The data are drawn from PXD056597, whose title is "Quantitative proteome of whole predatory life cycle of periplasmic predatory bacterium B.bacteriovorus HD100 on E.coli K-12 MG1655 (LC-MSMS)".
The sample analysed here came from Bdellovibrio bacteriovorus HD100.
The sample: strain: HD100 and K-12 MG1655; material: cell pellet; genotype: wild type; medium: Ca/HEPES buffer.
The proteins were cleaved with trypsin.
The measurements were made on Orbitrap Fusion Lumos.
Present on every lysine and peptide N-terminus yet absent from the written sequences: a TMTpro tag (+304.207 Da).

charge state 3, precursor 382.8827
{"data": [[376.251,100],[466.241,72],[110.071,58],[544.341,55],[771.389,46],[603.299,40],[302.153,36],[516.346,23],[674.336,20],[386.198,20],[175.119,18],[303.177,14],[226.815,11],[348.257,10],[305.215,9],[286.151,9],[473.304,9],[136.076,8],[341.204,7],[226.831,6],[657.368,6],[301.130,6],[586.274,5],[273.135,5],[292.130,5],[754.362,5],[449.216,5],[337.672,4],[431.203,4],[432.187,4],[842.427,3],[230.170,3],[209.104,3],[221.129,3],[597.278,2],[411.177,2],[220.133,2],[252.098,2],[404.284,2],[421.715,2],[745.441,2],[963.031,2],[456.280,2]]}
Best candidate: APAHYQR - confident
Mods: only the fixed ones | Elemental formula: C45[13C]7H80N14[15N]2O13 | Precursor mass error: -0.3 ppm | Intensity explained: 92%
Assigned peaks: imm. H = 110.071; imm. Y = 136.076; y1 = 175.119; int. AH = 209.104; int. HY-CO = 273.135; y2-NH3 = 286.151; int. YQ = 292.130; int. HY = 301.130; y4^2+ = 302.153; y2 = 303.177; whole tag = 305.215; y5^2+ = 337.672; b4^2+ = 341.204; a1 = 348.257; b1 = 376.251; y6^2+ = 386.198; y3-NH3 = 449.216; y3 = 466.241; b2 = 473.304; a3 = 516.346; b3 = 544.341; y4-NH3 = 586.274; int. PAHYQ = 597.278; y4 = 603.299; y5 = 674.336; y6-NH3 = 754.362; y6 = 771.389